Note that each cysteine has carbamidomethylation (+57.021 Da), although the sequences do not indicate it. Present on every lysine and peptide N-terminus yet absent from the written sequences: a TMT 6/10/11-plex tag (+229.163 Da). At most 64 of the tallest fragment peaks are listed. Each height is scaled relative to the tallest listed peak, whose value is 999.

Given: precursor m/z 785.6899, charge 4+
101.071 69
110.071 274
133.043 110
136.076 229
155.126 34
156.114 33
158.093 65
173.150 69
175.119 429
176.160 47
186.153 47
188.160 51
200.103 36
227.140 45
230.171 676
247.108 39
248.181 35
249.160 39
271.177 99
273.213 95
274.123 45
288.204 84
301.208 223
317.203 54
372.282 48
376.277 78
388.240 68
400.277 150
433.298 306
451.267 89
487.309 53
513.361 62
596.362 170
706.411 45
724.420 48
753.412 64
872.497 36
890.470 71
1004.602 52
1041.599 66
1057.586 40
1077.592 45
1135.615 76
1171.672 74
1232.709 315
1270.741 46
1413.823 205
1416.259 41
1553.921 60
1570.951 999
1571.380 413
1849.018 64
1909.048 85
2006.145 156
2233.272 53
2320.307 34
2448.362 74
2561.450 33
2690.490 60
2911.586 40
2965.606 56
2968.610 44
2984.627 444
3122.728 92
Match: SAVCKLDSVNKDLNSQLEYLR
Conf.: 90%
Lower-ranked matches: none close
Monoisotopic mass: 3138.7316 Da
Share of listed intensity explained: 32%
Backbone bonds with an ion: 9 of 20
Organism: Homo sapiens
Precursor neutral mass: 3138.730 Da
Residues the ladder does not order: C4-K5, L6-D7, S8-D12, L13-E18
Ions assigned:
| m/z | ion |
|---|---|
| 101.071 | Imm-Q |
| 133.043 | Imm-C(cam) |
| 136.076 | Imm-Y |
| 158.093 | y1-NH3 |
| 175.119 | y1 |
| 230.171 | cleaved tag |
| 271.177 | y2-NH3 |
| 288.204 | y2 |
| 317.203 | b1 |
| 388.240 | b2 |
| 451.267 | y3 |
| 487.309 | b3 |
| 890.470 | y7-H2O |
| 1004.602 | b5 |
| 1135.615 | y9 |
| 1232.709 | b7 |

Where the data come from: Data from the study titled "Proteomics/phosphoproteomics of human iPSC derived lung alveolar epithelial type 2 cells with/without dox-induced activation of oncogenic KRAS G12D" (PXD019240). The origin of the sample is Homo sapiens. The sample: strain: iPSC line with NKX2-1 GFP and SFTPC tdTomato reporters; material: iPSC-derived alveolar epithelial type 2 cells; genotype: doxycycline-inducible KRAS G12D in AAVS1; extract: whole proteome; tmt mix: doxycycline vs vehicle. The protease used was trypsin. The instrument used was Q Exactive HF-X. Charge deconvolution was applied to those fragments whose charge was readable.